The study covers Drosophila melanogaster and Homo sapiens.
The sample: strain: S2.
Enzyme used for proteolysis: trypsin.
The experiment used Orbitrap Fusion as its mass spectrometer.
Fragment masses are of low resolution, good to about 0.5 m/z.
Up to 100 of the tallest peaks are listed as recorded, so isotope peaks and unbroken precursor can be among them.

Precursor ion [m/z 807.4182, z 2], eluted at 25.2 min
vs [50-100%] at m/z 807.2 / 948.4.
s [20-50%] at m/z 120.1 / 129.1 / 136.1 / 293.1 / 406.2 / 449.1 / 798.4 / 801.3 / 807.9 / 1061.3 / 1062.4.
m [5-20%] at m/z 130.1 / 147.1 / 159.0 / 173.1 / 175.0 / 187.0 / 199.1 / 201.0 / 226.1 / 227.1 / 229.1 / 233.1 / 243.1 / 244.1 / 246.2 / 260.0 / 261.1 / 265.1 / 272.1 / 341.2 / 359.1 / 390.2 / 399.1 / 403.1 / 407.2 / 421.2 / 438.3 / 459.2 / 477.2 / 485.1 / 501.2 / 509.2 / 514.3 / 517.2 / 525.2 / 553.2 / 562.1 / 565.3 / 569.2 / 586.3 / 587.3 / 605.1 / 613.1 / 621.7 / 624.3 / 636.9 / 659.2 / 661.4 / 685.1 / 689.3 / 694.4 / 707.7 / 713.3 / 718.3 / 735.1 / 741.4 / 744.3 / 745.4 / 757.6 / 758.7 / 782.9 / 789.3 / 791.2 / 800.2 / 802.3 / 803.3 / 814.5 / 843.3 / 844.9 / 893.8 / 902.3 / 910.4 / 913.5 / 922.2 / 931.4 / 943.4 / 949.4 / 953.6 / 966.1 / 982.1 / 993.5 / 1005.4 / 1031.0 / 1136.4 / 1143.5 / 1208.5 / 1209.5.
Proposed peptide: YELFIFGNEPTKR, 0.99
Modified residues: none
Theoretical neutral mass: 1612.8249 Da
Share of listed intensity explained: 30%
Backbone bonds with an ion: 8 of 12
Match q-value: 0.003
Observed mass: 1612.822 Da
Stretches of unproven order: Y1-E2, N8-E9, P10-K12
Peak assignments: {"120.1": "immonium F", "175.0": "y1+", "265.1": "a2+", "293.1": "b2+", "406.2": "b3+", "407.2": "b3+ iso1", "501.2": "y4+", "525.2": "a4+", "553.2": "b4+", "661.4": "y11++", "744.3": "y6+", "798.4": "precursor-H2O++", "801.3": "y7+", "802.3": "y7+ iso1", "931.4": "y8-NH3+", "948.4": "y8+", "949.4": "y8+ iso1", "1061.3": "y9+", "1062.4": "y9+ iso1", "1208.5": "y10+", "1209.5": "y10+ iso1"}